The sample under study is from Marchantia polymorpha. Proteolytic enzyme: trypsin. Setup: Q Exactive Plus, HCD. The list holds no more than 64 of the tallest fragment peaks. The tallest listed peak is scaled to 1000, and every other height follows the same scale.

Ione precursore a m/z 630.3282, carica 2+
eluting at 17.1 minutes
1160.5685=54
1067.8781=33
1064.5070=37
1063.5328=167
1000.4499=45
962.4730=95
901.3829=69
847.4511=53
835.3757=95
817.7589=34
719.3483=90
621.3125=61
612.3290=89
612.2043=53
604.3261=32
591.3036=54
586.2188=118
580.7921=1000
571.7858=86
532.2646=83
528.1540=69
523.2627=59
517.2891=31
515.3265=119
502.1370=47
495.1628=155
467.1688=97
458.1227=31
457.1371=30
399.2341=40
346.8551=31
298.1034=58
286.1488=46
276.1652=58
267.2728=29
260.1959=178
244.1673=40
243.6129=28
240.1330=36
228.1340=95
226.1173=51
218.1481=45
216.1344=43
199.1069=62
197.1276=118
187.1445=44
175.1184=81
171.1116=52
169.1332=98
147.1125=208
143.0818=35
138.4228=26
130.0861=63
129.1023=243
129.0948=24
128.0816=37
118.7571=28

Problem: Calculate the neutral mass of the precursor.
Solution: Multiplying (m/z − 1.00728) by 2 gives a neutral mass of 1258.642 Da.

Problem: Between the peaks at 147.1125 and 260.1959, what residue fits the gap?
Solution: The distance between the peaks is 113.0834, which fits the residue mass of leucine or isoleucine (L/I), 113.0841.

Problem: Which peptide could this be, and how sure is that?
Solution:
- VPTDKDSQEIK (secure)

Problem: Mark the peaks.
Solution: y1-18 = 129.1023; y1-17 = 130.0861; y1 = 147.1125; a2 = 169.1332; internal-PT-28 = 171.1116; b2 = 197.1276; internal-PT = 199.1069; y2 = 260.1959; y4 = 517.2891; y9-18(2+) = 523.2627; y9(2+) = 532.2646; y10-18(2+) = 571.7858; y10(2+) = 580.7921; y5 = 604.3261; parent-18(2+) = 621.3125; y6 = 719.3483; y7 = 847.4511; y8 = 962.4730; b9 = 1000.4499; y9 = 1063.5328; y10 = 1160.5685

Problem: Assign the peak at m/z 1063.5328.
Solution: That peak, m/z 1063.5328, is y9: the last 9 residues (TDKDSQEIK), charge 1+.

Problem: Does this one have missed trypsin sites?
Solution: The count is 1, after K5.

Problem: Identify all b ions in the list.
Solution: b2 and b9.